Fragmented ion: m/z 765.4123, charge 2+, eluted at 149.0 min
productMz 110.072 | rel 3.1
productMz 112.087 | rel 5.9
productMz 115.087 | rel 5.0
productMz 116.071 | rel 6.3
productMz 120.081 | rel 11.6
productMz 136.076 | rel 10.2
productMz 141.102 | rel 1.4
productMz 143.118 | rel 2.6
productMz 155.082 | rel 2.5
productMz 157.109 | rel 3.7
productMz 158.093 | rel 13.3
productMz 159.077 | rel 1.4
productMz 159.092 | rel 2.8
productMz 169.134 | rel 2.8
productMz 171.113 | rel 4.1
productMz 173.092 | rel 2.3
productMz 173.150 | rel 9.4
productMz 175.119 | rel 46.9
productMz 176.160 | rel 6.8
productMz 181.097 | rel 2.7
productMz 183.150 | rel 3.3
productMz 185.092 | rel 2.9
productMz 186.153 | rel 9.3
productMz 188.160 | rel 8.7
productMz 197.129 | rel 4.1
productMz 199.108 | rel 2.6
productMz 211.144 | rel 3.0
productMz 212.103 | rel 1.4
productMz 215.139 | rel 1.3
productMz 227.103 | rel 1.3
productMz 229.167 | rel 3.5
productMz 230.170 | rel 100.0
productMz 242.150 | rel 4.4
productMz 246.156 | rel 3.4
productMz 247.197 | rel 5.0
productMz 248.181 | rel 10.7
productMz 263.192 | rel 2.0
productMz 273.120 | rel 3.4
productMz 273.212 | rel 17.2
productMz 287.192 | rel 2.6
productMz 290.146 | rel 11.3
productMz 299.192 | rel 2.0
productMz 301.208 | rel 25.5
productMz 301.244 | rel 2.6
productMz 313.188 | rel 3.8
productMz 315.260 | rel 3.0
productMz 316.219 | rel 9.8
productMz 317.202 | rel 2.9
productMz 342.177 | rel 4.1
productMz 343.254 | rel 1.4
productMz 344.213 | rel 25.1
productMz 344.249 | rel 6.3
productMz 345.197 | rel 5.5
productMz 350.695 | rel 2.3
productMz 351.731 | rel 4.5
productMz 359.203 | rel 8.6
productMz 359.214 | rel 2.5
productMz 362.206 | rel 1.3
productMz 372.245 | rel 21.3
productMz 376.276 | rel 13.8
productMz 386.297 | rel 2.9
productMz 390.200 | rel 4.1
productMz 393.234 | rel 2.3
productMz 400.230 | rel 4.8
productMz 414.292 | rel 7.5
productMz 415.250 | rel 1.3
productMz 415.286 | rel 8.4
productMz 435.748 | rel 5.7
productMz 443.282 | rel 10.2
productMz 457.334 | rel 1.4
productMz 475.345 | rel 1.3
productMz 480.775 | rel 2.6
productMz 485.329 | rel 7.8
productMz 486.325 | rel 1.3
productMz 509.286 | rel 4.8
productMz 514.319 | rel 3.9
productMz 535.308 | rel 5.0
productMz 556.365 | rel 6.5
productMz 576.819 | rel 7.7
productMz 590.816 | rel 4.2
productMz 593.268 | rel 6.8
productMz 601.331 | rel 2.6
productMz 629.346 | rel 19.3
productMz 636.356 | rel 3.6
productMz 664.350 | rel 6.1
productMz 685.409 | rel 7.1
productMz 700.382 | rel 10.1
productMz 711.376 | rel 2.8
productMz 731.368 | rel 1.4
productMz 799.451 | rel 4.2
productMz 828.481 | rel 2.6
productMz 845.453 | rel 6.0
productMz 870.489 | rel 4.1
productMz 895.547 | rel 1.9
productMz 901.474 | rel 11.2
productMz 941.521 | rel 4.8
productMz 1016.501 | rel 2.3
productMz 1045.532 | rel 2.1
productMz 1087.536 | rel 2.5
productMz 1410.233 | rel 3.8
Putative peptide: [TMT6plex]-NVADAVAAVAEDR [99%]
PTMs: a TMT 6/10/11-plex tag on the N-terminus
Calculated monoisotopic mass: 1528.8048 Da
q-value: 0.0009
Neutral mass: 1528.810 Da
Marked peaks: 230.17 [whole tag]; 175.12 [y1]; 344.21 [b1]; 629.35 [b4]; 158.09 [y1-NH3]; 290.15 [y2]; 901.47 [y9]; 443.28 [b2]; 700.38 [b5]; 316.22 [a1]; 415.29 [a2]; 112.09 [imm(R-NH3)]; 941.52 [b8]; 242.15 [int AVA]; 799.45 [b6]; 870.49 [b7]; 514.32 [b3]; 313.19 [int AVAA]; 157.11 [y1-H2O]; 273.12 [y2-NH3]; 1087.54 [y11]; 1016.50 [y10]; 731.37 [y7]; 486.33 [a3]

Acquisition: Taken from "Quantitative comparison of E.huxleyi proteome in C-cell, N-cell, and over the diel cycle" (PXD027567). Derived from Emiliania huxleyi. Cleavage enzyme: trypsin. Note that the data were acquired on Q Exactive HF with HCD fragmentation.